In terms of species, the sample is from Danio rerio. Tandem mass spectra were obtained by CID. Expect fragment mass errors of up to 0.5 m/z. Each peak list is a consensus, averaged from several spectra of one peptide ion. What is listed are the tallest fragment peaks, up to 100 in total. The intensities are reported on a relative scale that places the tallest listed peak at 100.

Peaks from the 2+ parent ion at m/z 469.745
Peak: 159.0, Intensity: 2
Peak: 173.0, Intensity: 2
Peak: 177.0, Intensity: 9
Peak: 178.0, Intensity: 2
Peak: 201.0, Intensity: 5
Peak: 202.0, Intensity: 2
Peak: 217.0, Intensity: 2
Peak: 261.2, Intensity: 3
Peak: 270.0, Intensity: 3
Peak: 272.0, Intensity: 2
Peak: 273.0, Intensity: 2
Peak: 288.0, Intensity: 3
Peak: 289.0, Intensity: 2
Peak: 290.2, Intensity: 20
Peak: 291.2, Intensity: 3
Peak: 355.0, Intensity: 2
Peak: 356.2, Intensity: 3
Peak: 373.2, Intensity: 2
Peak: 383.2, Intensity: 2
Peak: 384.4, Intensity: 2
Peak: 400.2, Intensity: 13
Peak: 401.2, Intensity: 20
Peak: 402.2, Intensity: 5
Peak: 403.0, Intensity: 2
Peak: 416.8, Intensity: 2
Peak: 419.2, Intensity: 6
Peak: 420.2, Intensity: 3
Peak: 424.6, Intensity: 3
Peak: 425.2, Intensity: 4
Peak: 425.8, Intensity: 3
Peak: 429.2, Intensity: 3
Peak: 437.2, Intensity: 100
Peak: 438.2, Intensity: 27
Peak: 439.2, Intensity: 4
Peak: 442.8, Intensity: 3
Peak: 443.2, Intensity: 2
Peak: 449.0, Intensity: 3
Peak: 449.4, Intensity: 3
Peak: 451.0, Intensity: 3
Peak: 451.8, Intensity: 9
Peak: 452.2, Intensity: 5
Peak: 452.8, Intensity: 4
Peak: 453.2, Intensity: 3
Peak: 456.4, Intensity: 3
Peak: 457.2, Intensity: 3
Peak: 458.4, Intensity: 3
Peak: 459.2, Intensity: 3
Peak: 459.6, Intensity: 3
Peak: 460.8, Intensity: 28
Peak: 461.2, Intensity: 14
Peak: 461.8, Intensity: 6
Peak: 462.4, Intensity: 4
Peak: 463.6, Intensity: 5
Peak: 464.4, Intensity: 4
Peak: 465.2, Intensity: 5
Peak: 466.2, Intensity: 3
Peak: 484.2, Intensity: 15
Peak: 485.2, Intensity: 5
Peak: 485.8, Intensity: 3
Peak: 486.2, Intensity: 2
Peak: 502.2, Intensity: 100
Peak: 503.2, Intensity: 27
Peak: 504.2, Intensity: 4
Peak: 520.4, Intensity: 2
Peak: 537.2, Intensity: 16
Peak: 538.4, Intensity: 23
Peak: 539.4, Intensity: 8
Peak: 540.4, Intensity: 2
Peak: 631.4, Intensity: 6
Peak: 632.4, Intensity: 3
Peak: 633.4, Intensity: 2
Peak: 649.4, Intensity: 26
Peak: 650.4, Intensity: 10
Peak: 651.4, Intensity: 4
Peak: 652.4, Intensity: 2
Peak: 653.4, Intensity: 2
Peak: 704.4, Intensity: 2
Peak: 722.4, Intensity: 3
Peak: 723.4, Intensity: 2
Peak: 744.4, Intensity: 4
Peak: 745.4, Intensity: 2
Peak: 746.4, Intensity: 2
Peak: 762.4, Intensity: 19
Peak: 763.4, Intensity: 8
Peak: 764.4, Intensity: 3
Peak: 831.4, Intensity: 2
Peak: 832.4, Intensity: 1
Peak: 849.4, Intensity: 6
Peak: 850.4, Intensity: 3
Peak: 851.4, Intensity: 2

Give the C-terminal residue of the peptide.
Alanine, i.e. A.

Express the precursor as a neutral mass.
Result 937.475 Da; calc: (m/z − 1.00728) × 2.

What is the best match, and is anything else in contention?
DTALTFLSA
Match probability: 99%

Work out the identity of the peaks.
177.0 y2 | 217.0 b2 | 290.2 y3 | 383.2 b4-H2O | 401.2 b4 | 402.2 b4 isotope | 419.2 y4-H2O | 437.2 y4 | 438.2 y4 isotope | 460.8 p-H2O²⁺ | 484.2 b5-H2O | 485.2 b5-H2O isotope | 502.2 b5 | 503.2 b5 isotope | 538.4 y5 | 539.4 y5 isotope | 631.4 b6-H2O | 632.4 b6-H2O isotope | 649.4 b6 | 650.4 b6 isotope | 704.4 y7-H2O | 722.4 y7 | 744.4 b7-H2O | 762.4 b7 | 763.4 b7 isotope | 831.4 b8-H2O | 849.4 b8 | 850.4 b8 isotope

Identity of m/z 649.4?
m/z 649.4 is due to b6, that is, the first 6 residues (DTALTF), charge 1+.

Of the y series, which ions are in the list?
y2, y3, y4, y5 and y7.

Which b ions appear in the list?
b2, b4, b5, b6, b7 and b8.